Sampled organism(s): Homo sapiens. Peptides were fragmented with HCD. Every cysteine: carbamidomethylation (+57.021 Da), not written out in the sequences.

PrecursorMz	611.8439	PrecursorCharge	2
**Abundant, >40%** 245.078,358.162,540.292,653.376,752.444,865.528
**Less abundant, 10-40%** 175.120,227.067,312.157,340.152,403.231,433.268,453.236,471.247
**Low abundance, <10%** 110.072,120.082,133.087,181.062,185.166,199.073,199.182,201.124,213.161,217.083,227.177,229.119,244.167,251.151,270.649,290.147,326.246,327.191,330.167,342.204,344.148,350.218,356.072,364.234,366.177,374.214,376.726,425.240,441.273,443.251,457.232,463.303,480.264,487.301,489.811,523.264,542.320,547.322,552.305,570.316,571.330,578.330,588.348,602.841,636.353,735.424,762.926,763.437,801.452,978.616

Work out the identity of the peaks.
175.120 y1; 290.147 y2; 403.231 y3; 540.292 y4; 653.376 y5; 327.191 y5++; 752.444 y6; 376.726 y6++; 865.528 y7; 433.268 y7++; 978.616 y8; 489.811 y8++; 547.322 y9++; 245.078 b2; 358.162 b3; 471.247 b4; 570.316 b5; 523.264 y4-NH3; 636.353 y5-NH3; 735.424 y6-NH3; 227.067 b2-H2O; 340.152 b3-H2O; 453.236 b4-H2O; 552.305 b5-H2O; 217.083 a2; 330.167 a3; 443.251 a4; 542.320 a5; 602.841 parent-H2O++; 185.166 internal LV-CO; 199.182 internal IL-CO; 201.124 internal DI-CO; 213.161 internal LV; 227.177 internal IL; 229.119 internal DI; 251.151 internal LH; 326.246 internal ILV; 342.204 internal DIL; 350.218 internal VLH; 364.234 internal LHL; 366.177 internal HLD; 441.273 internal DILV; 463.303 internal LVLH; 110.072 H immonium

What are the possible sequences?
  EDILVLHLDR	almost certain, 99%

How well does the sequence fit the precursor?
Calculated m/z: 611.8431; error: +1.2 ppm.

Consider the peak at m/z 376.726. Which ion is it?
The signal at m/z 376.726 is annotated y6++: the last 6 residues (VLHLDR), charge 2+.

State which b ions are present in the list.
b2, b3, b4 and b5.